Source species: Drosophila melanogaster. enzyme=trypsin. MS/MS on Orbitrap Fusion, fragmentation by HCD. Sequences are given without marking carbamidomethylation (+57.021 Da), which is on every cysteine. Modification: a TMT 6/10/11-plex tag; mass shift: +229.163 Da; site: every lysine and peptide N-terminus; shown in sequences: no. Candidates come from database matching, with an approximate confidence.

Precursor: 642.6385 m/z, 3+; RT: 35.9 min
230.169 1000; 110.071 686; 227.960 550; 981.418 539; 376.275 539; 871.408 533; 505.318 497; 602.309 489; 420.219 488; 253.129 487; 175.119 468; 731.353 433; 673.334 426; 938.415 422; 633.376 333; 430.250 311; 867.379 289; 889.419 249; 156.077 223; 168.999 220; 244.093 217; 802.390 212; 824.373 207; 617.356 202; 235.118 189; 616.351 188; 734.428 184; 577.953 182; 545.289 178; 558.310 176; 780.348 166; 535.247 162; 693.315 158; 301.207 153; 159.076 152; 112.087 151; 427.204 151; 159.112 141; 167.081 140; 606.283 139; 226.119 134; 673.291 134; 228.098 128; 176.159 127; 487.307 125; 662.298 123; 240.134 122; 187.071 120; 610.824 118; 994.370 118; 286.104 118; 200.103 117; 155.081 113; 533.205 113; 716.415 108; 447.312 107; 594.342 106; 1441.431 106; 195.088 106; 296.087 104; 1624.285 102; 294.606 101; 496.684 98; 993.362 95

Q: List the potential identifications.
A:
* GSGNGEASVASSSADASSR [99%]

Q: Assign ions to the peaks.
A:
112.09,imm R-NH3
175.12,y1
230.17,whole tag
420.22,y4
535.25,y5
545.29,b4
602.31,b5
606.28,y6
693.32,y7
731.35,b6
780.35,y8
802.39,b7
867.38,y9
871.41,b8-H2O
889.42,b8
938.42,y10